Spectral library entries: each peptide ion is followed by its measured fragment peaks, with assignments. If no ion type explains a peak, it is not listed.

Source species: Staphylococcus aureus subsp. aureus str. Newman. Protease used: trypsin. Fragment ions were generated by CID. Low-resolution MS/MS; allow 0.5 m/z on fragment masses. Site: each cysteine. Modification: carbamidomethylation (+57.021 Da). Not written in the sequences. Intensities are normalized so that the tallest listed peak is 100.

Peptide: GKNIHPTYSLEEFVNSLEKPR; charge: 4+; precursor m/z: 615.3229
422.43=10 <y7²⁺>
471.94=12 <y8²⁺>
499.91=10 <b9²⁺>
529.38=21 <y4>
532.45=10 <b5-H2O>
545.49=19 <y9²⁺>
550.34=46 <b5>
551.36=10 <b5 iso1>
637.21=63 <y16³⁺>
674.62=36 <y11²⁺>
683.02=22 <y17³⁺>
685.40=21 <b12²⁺>
729.59=11 <y6>
758.89=100 <b13²⁺ or y19³⁺>
774.59=38 <y13²⁺>
843.67=18 <y7>
856.26=47 <y14²⁺>
906.73=12 <y15²⁺>
955.33=27 <y16²⁺>
Match confidence: 99%

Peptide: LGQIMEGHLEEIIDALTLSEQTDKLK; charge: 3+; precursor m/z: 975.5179
789.93=19 <b14²⁺>
825.78=17 <b15²⁺>
861.67=19 <y7>
876.40=25 <y23³⁺>
923.59=27 <b17-H2O²⁺>
938.32=16 <y25³⁺>
948.64=52 <y8>
1030.34=19 <y18²⁺>
1061.75=27 <y9>
1098.62=21 <y19²⁺>
1127.45=92 <y20²⁺>
1162.79=40 <y10>
1192.04=69 <y21²⁺>
1257.53=100 <y22²⁺>
1275.98=18 <y11>
1314.06=18 <y23²⁺>
1350.82=17 <b12>
1380.88=42 <b25-H2O²⁺>
1390.10=24 <b25²⁺>
Match confidence: 99%